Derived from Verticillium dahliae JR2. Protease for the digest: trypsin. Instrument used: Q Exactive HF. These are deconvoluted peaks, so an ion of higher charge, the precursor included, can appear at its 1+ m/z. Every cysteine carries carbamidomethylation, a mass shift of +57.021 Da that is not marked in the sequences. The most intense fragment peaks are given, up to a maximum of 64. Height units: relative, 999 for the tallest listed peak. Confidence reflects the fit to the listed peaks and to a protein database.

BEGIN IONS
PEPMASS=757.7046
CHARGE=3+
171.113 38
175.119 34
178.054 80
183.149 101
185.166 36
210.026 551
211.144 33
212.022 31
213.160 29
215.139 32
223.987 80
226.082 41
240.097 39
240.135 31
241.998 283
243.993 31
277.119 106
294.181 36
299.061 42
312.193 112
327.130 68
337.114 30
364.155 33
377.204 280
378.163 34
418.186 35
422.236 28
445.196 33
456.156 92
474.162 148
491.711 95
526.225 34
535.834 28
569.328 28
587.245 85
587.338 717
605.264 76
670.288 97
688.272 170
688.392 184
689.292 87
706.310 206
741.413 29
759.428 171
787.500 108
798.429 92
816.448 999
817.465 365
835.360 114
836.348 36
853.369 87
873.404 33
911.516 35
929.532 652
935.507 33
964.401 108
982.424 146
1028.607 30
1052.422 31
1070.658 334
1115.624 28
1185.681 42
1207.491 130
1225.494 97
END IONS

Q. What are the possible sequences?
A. EQSM(ox)LTFESSSVLGATPITEK [0.99]

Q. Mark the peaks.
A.
816.448	y8
587.338	y5
929.532	y9
377.204	y3
706.310	b6
688.392	y6
759.428	y7
474.162	b4-H2O
982.424	b8
835.360	b7-H2O
312.193	int. TPI
964.401	b8-H2O
277.119	int. FE
183.149	int. PI-CO
1225.494	b11-H2O
798.429	y8-H2O
853.369	b7
689.292	b6-NH3
587.245	b5-H2O
605.264	b5
327.130	b3-H2O
240.097	b2-H2O
171.113	int. LG
294.181	int. TPI-H2O
185.166	int. VL-CO
836.348	b7-NH3
911.516	y9-H2O
211.144	int. PI
215.139	int. LT
1052.422	b9-NH3
1028.607	y10
741.413	y7-H2O
213.160	int. VL
1115.624	y11
569.328	y5-H2O

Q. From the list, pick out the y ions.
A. y3, y5, y6, y7, y8, y9, y10 and y11.

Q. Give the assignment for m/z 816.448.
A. The annotation at m/z 816.448 is y8, which stands for the last 8 residues (GATPITEK), charge 1+.